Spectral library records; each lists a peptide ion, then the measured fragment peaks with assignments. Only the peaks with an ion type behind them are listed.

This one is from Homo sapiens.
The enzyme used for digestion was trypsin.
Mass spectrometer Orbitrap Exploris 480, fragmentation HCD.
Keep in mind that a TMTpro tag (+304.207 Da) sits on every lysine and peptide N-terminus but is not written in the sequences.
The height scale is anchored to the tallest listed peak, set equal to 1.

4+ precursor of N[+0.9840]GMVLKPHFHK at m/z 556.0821
110.071 = 0.93 immonium H | 120.081 = 0.27 immonium F | 294.693 = 0.19 y2 2+ | 305.215 = 1.00 cleaved tag | 382.187 = 0.05 PHF internal
420.242 = 0.40 b1 | 436.756 = 0.04 y4 2+ | 451.320 = 0.63 y1 | 477.263 = 0.13 b2 | 485.284 = 0.08 y5 2+
519.247 = 0.05 PHFH internal | 580.305 = 0.07 a3 | 588.379 = 0.46 y2 | 608.303 = 0.39 b3 | 626.883 = 0.42 b6 2+
679.378 = 0.07 a4 | 707.373 = 0.38 b4 | 735.448 = 0.24 y3 | 820.462 = 0.11 b5 | 872.506 = 0.08 y4
969.559 = 0.23 y5
Probability correct: 99%

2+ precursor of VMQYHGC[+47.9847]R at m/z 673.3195
110.071 = 0.20 immonium H | 112.087 = 0.16 immonium R-NH3 | 136.076 = 0.25 immonium Y | 157.109 = 0.07 y1-H2O | 158.093 = 0.14 y1-NH3
175.119 = 1.00 y1 | 305.215 = 0.49 cleaved tag | 326.113 = 0.05 y2 | 376.289 = 0.03 a1 | 383.135 = 0.05 y3
404.283 = 0.05 b1 | 520.194 = 0.06 y4 | 663.383 = 0.03 b3
Probability correct: 90%

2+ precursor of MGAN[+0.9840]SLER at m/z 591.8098
112.087 = 0.14 immonium R-NH3 | 158.093 = 0.21 y1-NH3 | 175.119 = 1.00 y1 | 287.135 = 0.10 y2-NH3 | 304.162 = 0.07 y2
305.215 = 0.18 cleaved tag | 331.125 = 0.03 GAN[+0.9840]S internal | 400.220 = 0.04 y3-NH3 | 408.260 = 0.03 a1 | 417.246 = 0.04 y3
436.254 = 0.09 b1 | 486.267 = 0.06 y4-H2O | 493.277 = 0.04 b2 | 504.278 = 0.67 y4 | 536.320 = 0.04 a3
564.313 = 0.06 b3 | 602.277 = 0.02 y5-NH3 | 619.304 = 0.03 y5 | 679.340 = 0.19 b4 | 730.337 = 0.03 y7-NH3
738.381 = 0.04 a5 | 747.362 = 0.08 y7 | 766.372 = 0.15 b5 | 861.444 = 0.02 b6-H2O | 879.461 = 0.02 b6
Probability correct: 99%

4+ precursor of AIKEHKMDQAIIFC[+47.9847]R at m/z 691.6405
110.071 = 0.27 immonium H | 112.087 = 0.04 immonium R-NH3 | 120.081 = 0.09 immonium F | 157.109 = 0.01 y1-H2O | 158.092 = 0.05 y1-NH3
175.119 = 1.00 y1 | 244.093 = 0.01 DQ internal | 247.075 = 0.02 MD internal | 305.215 = 0.16 cleaved tag | 326.113 = 0.34 y2
348.256 = 0.02 a1 | 376.252 = 0.05 b1 | 473.181 = 0.19 y3 | 489.335 = 0.02 b2 | 525.842 = 0.02 b4 2+
586.265 = 0.07 y4 | 594.373 = 0.02 b5 2+ | 622.708 = 0.07 b8 3+ | 665.396 = 0.06 b9 3+ | 689.073 = 0.11 b10 3+
726.768 = 0.04 b11 3+ | 1050.675 = 0.01 b4
Probability correct: 90%